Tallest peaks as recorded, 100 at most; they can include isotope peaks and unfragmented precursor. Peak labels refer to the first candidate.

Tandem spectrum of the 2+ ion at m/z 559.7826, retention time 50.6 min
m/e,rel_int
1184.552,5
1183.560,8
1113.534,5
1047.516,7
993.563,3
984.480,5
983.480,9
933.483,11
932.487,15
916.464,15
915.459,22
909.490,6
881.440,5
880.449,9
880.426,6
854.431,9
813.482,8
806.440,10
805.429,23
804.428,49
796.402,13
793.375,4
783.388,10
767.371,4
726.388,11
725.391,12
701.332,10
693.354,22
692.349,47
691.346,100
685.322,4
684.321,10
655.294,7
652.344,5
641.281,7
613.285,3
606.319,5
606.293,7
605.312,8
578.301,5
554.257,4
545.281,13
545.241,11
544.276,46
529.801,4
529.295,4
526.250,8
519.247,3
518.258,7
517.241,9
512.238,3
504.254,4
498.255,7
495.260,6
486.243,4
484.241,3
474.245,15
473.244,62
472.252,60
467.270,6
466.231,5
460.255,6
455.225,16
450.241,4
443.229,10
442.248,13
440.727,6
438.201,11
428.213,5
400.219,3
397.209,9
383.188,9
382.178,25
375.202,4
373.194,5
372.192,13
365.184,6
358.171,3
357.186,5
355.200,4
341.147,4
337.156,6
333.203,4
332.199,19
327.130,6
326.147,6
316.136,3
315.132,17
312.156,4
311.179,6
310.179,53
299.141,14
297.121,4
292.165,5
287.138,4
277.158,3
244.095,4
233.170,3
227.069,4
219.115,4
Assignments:
- y2, 310.179
- y3, 473.244
- y4, 544.276
- y5, 691.346
- y6, 804.428
- y7, 932.487
- y8, 1047.516
- b3, 315.132
- b4, 428.213
- y2-H2O, 292.165
- y7-NH3, 915.459
- b3-H2O, 297.121
- a3, 287.138
- a4, 400.219
- internal IFA, 332.199
- internal FAY, 382.178
- internal QIFA, 460.255
- internal IFAY, 495.260
- internal FAYY, 545.241
- y2 isotope, 311.179
- b3 isotope, 316.136
- internal IFA isotope, 333.203
- y3 isotope, 474.245
- y4 isotope, 545.281
- y5 isotope, 692.349
- y5 2nd isotope, 693.354
- y6 isotope, 805.429
- y7-NH3 isotope, 916.464
- y7 isotope, 933.483
Sequence: ADQIFAYYK (confident, 99%)
Modified residues: none; Chemical formula: C54H75N11O15; Share of listed intensity explained: 54%; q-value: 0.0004; Cleavage: one end was not made by the enzyme

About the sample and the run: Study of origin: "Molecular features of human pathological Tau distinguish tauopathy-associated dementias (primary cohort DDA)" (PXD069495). Source species: Homo sapiens. The sample: material: cerebral cortex; clinical group: Alzheimer disease; extract: sarkosyl-insoluble fraction. Proteins were subjected to digestion with trypsin. Instrument for these spectra: timsTOF Pro.